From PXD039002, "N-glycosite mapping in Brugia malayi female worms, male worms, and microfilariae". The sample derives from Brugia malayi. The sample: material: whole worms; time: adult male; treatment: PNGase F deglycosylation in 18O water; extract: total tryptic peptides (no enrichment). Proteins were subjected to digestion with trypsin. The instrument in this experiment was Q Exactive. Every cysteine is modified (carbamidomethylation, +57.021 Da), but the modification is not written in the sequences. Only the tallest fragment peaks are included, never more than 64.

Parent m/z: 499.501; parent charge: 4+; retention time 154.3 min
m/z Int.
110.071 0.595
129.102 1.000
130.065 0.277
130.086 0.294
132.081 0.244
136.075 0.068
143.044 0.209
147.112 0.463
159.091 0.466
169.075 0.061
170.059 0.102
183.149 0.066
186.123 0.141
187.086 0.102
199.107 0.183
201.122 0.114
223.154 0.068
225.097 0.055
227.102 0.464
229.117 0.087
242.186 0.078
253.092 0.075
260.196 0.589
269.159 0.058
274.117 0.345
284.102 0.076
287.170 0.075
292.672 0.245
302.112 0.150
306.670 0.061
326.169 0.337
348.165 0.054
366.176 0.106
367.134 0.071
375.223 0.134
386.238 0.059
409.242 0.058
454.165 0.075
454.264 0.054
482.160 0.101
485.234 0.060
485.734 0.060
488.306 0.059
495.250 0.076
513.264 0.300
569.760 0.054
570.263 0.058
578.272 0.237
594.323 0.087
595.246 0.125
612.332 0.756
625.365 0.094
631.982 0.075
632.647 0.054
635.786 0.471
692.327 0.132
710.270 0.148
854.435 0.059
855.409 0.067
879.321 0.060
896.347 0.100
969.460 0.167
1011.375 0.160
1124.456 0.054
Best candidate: TGKPEVIDWDNDHIDLK
Conf.: confident, 99%
Modified residues: none | Elemental formula: C88H135N23O30 | Monoisotopic mass: 1993.9745 Da | Explained intensity: 77% | Backbone bonds with an ion: 13 of 16 | Organism: Brugia malayi | Measured neutral mass: 1993.975 Da | Order taken from the database: G2-K3, P4-E5, N11-D12
Peak identities:
H immonium 110.071
y1-H2O+ 129.102
y1-NH3+ 130.086
y1+ 147.112
W immonium 159.091
internal GK 186.123
internal PE-CO 199.107
internal EV-CO 201.122
internal DH-CO 225.097
internal PE 227.102
internal EV 229.117
y2-H2O+ 242.186
internal DH 253.092
y2+ 260.196
b3-H2O+ 269.159
internal DW-CO 274.117
b3+ 287.170
internal DW 302.112
b6++ 306.670
internal PEV 326.169
internal DHI 366.176
internal NDH 367.134
y3+ 375.223
internal KPEV 454.264
internal DNDH 482.160
y8++ 485.234
y8++ iso1 485.734
y4+ 488.306
b5+ 513.264
y9-NH3++ 569.760
y9-NH3++ iso1 570.263
y9++ 578.272
b6-H2O+ 594.323
b6+ 612.332
y5+ 625.365
y16+++ 631.982
y10++ 635.786
y11++ 692.327
y7+ 854.435
y8+ 969.460